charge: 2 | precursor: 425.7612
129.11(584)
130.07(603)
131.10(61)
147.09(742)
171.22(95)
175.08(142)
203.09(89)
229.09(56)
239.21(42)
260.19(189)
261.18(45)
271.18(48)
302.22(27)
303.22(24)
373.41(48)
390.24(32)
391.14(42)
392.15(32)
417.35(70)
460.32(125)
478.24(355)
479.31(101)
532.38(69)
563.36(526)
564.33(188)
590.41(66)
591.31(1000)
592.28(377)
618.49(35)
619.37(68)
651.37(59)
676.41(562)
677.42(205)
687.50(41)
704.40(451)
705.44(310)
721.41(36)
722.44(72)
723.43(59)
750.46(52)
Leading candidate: RYASLLK [0.65]
Fragment matches: 129.11: a1, 130.07: y1-NH3, 147.09: y1, 260.19: y2, 302.22: b2-H2O, 373.41: y3, 391.14: b3, 460.32: y4, 478.24: b4, 479.31: b4 isotope, 591.31: b5, 592.28: b5 isotope, 687.50: b6-NH3, 704.40: b6

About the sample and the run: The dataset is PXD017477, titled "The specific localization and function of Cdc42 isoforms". Sampled organism(s): Homo sapiens. Recorded for this sample: strain: HEK; material: cell lysate; extract: GFP-Trap immunoprecipitation, on-bead trypsin/LysC digest; time: 2 days after transfection. The proteins underwent trypsin digestion. Peptides were fragmented with HCD and the spectra were recorded on Orbitrap Fusion. Fragments were measured at unit resolution, so match them within 0.5 m/z.